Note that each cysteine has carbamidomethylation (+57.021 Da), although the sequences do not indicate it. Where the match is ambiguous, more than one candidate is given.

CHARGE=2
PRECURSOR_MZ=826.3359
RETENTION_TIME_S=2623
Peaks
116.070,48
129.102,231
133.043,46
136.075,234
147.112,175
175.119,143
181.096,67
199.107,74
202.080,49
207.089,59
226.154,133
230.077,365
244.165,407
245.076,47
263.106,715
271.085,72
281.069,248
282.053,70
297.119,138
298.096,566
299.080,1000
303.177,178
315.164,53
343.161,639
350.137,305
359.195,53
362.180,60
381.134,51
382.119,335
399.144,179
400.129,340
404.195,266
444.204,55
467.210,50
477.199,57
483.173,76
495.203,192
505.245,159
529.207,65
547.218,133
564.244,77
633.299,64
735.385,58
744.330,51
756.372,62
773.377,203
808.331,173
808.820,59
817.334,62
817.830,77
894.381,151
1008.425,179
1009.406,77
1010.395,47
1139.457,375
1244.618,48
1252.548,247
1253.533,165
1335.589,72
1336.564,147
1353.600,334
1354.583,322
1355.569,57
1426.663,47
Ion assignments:
- y(1) +K, 147.11
- y(2) +P, 244.17
- y(3) +C, 404.20
- y(4) +T, 505.25
- y(5) +Q, 633.30
- y(7) +CT, 894.38
- y(8) +N, 1008.43
- y(9) +M, 1139.46
- y(10) +I, 1252.55
- y(11) +T, 1353.60
- b(2) +CH, 298.10
- b(3) +T, 399.14
- y(1)-H2O, 129.10
- y(2)-H2O, 226.15
- y(11)-H2O, 1335.59
- y(11)-NH3, 1336.56
- b(3)-H2O, 381.13
- a(1), 133.04
- precursor-NH3++, 817.33
- precursor-NH3++ 13C, 817.83
Plausible peptides:
1. CHTIMNCTQTCPK selected as M+1	25%
2. CHTIMN[Deamidated]CTQTCPK	15%
Observed mass: 1650.657 Da (M+1 peak)

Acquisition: The sample was prepared from Mus musculus. Conditions of this sample: genotype: wild type. The proteins underwent trypsin digestion. Peptides were fragmented with HCD and the spectra were recorded on Q Exactive Plus.